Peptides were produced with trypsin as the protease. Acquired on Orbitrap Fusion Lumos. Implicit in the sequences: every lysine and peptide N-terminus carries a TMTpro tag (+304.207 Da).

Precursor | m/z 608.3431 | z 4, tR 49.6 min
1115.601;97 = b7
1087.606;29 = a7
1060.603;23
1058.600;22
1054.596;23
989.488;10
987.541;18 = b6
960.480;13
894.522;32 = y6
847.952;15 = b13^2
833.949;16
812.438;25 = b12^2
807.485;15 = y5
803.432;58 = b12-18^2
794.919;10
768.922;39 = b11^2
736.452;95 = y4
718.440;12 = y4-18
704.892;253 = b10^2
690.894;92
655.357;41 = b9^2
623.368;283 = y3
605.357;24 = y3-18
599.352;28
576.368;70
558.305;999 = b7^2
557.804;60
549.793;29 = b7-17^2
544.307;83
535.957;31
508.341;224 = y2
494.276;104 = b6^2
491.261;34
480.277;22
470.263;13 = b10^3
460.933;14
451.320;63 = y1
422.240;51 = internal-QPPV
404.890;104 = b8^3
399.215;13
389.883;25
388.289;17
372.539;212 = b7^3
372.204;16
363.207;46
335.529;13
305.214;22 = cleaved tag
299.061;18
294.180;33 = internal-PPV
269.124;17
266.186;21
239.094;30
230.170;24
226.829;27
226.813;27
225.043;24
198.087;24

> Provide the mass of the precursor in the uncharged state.
2429.343 Da [(m/z − 1.00728) × 4].

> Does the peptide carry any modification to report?
The answer is no.

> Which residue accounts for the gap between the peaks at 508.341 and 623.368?
The distance between the peaks is 115.027, which fits the residue mass of aspartate (D), 115.027.

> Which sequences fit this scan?
RFNHGAQPPVQSALDGK (confidence 0.99)

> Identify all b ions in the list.
b6, b7, b8, b9, b10, b11, b12 and b13.

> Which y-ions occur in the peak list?
y1, y2, y3, y4, y5 and y6.

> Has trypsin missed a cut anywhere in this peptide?
Missed sites: 1, after R1.